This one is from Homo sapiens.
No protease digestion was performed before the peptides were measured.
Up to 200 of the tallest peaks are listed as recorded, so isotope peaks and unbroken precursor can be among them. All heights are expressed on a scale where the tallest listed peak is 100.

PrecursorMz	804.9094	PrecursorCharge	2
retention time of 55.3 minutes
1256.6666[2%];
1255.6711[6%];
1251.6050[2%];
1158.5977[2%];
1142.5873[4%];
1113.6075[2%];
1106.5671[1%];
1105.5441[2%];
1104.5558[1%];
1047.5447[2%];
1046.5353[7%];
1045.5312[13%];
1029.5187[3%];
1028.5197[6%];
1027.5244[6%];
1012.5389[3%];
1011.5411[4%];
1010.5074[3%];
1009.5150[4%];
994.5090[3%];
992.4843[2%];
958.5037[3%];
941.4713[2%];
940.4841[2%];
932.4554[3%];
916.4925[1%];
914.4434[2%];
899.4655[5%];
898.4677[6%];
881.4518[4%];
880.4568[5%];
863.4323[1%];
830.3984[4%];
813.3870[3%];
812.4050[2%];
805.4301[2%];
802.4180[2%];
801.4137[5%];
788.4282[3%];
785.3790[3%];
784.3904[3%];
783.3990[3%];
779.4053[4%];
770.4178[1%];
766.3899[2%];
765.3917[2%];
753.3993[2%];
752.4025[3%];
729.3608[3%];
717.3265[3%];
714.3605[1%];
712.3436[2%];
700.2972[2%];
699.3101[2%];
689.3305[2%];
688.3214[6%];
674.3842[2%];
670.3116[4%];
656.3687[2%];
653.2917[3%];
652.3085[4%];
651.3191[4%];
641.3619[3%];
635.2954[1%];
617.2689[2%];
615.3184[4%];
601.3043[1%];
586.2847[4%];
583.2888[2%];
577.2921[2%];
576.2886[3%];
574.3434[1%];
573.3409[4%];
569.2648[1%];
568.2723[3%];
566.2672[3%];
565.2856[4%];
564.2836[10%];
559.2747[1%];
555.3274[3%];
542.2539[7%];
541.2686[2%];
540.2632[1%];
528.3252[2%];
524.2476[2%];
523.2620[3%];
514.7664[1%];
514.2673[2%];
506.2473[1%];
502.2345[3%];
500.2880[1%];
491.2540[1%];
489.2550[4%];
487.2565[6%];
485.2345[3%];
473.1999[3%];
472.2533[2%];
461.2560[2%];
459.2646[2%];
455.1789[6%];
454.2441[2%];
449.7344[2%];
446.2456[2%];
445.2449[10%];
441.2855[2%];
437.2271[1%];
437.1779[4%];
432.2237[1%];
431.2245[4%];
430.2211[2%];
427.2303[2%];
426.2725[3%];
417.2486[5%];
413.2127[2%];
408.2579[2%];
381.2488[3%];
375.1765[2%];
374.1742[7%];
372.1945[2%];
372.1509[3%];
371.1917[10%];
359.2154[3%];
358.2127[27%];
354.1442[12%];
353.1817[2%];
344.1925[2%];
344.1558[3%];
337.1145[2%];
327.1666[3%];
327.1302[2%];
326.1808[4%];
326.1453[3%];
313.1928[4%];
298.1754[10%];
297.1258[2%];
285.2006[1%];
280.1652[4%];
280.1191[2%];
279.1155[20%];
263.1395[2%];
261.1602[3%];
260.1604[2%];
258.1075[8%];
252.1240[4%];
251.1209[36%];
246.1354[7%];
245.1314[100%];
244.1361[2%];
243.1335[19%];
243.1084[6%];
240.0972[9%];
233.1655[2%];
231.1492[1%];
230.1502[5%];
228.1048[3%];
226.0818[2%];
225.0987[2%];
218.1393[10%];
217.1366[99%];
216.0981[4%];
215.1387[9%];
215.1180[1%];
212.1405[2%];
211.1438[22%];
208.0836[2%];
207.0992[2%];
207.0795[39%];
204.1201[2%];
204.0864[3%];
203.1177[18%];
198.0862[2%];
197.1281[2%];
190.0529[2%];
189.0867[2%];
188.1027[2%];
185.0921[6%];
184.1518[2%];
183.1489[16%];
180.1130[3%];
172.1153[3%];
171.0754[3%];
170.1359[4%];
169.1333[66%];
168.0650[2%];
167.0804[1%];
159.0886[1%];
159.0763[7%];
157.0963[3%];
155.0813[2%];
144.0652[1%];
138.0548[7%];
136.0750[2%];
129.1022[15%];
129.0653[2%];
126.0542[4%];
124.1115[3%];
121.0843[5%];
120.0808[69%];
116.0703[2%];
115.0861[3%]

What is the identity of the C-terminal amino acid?
Glycine (G)

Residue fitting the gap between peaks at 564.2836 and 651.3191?
Observed difference: 87.0355. Matching residue: serine (S). Residue mass: 87.0320.

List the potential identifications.
LMIEQNTKSPLFMG [99%]

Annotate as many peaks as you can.
Imm-F	120.0808
Imm-F M+1	121.0843
internal-SP-CO	157.0963
internal-SP-H2O	167.0804
internal-PL-CO	183.1489
internal-PL-CO M+1	184.1518
internal-SP	185.0921
internal-NT-CO	188.1027
internal-NT-H2O	198.0862
y2	207.0795
y2 M+1	208.0836
internal-PL	211.1438
internal-TK-H2O	212.1405
internal-IE-CO	215.1387
internal-NT	216.0981
a2	217.1366
a2 M+1	218.1393
internal-TK	230.1502
internal-LF-CO	233.1655
internal-EQ-H2O	240.0972
internal-QN	243.1084
internal-IE	243.1335
internal-IE M+1	244.1361
b2	245.1314
b2 M+1	246.1354
internal-FM-CO	251.1209
internal-FM-CO M+1	252.1240
internal-EQ	258.1075
internal-LF	261.1602
internal-FM	279.1155
internal-FM M+1	280.1191
internal-SPL-H2O	280.1652
internal-SPL	298.1754
internal-QNT-H2O	326.1453
internal-NTK-H2O	326.1808
internal-QNT	344.1558
internal-NTK	344.1925
internal-IEQ-H2O	353.1817
y3	354.1442
b3	358.2127
b3 M+1	359.2154
internal-IEQ	371.1917
internal-EQN	372.1509
internal-IEQ M+1	372.1945
internal-MIE	374.1742
internal-MIE M+1	375.1765
internal-KSPL	426.2725
internal-NTKS	431.2245
internal-NTKS M+1	432.2237
internal-SPLF	445.2449
internal-SPLF M+1	446.2456
a4	459.2646
internal-QNTK	472.2533
internal-EQNT	473.1999
internal-IEQN	485.2345
b4	487.2565
internal-PLFM	489.2550
internal-MIEQ	502.2345
b9-H2O^2	514.2673
b9-H2O^2 M+1	514.7664
b9^2	523.2620
y5	564.2836
y5 M+1	565.2856
b5	615.3184
y6	651.3191
b6-NH3	712.3436
b6	729.3608
y7	779.4053
b7-H2O	812.4050
b7-NH3	813.3870
b7	830.3984
y8-NH3	863.4323
y8	880.4568
b8-H2O	940.4841
b8-NH3	941.4713
b8	958.5037
y9	994.5090
b9-H2O	1027.5244
b9-H2O M+1	1028.5197
b9-H2O M+2	1029.5187
b9	1045.5312
b9 M+1	1046.5353
b9 M+2	1047.5447
y10-H2O	1104.5558
y10-NH3	1105.5441
b10	1142.5873
y11	1251.6050
b11	1255.6711
b11 M+1	1256.6666

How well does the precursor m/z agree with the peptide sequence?
m/z (calc) = 804.9098; error = -0.6 ppm.

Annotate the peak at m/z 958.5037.
m/z 958.5037 = b8; the first 8 residues (LMIEQNTK), charge 1+.

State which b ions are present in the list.
b2, b3, b4, b5, b6, b7, b8, b9, b10 and b11.

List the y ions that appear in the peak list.
y2, y3, y5, y6, y7, y8, y9 and y11.